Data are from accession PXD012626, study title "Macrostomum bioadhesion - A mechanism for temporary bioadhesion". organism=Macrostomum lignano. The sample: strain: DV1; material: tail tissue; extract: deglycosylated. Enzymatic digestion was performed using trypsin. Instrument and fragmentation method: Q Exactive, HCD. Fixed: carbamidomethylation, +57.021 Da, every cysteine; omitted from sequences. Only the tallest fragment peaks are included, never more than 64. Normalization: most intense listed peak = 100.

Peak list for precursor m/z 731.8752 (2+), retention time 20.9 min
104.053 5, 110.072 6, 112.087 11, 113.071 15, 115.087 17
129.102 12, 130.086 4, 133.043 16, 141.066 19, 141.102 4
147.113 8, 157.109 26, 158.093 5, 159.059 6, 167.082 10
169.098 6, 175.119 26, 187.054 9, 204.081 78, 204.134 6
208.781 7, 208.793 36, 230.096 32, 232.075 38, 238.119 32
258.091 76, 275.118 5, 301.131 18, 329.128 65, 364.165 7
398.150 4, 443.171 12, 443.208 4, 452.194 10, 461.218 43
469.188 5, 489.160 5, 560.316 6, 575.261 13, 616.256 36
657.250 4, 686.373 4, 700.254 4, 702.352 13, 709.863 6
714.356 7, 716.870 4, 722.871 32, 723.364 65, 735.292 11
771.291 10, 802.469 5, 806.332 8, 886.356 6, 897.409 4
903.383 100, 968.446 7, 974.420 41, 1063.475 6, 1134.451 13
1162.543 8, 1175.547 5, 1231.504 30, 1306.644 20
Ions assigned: 175.119 [y1 +R] | 897.409 [y8] | 968.446 [y9 +A] | 1306.644 [y13] | 1175.547 [b12] | 157.109 [y1-H2O] | 158.093 [y1-NH3] | 722.871 [precursor-H2O++] | 723.364 [precursor-NH3++] | 112.087 [imm. R-NH3] | 133.043 [imm. C(cam)]
Sequences that fit:
  RPAAVASSTSCSLR (85%)
Precursor error: +0.0 ppm | Cleavages seen: 5 of 13 | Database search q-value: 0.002 | Neutral mass: 1461.736 Da | Specificity: one end was not made by the enzyme | Residues whose order the peaks leave open: P2-V5, S7-S12